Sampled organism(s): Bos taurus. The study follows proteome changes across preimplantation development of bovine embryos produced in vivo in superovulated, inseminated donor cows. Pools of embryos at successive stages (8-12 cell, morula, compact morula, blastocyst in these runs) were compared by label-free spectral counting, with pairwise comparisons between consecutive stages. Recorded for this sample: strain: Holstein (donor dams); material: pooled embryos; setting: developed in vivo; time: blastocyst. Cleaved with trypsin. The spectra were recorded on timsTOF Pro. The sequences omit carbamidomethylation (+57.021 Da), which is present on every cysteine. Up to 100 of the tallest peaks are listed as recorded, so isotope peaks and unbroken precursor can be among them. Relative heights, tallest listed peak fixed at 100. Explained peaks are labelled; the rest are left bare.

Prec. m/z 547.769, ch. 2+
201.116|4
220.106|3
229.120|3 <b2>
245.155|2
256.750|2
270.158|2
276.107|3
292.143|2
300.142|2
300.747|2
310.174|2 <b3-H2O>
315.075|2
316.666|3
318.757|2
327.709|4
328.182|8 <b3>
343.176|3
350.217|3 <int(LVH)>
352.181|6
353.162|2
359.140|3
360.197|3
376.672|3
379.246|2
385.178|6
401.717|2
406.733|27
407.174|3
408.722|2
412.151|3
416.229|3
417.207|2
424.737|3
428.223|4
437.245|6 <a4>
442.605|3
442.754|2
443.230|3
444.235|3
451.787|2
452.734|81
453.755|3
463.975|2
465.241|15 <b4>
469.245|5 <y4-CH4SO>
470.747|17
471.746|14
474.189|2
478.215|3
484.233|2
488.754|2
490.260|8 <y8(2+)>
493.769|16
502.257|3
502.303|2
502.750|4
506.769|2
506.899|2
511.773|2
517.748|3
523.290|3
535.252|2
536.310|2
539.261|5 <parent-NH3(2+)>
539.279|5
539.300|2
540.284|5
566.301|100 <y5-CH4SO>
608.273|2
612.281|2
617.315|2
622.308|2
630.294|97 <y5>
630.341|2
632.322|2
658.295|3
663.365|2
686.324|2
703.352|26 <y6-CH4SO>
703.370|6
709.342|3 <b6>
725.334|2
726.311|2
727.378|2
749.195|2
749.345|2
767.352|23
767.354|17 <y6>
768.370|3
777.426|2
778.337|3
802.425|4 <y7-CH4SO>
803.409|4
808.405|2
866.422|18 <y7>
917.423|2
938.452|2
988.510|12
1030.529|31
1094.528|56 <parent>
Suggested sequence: DLVHPM(ox)NPR, 99%
PTMs: oxidation on M6 | Monoisotopic mass: 1093.5339 Da | Intensity explained: 47% | Species: Bos taurus | Neutral mass: 1093.523 Da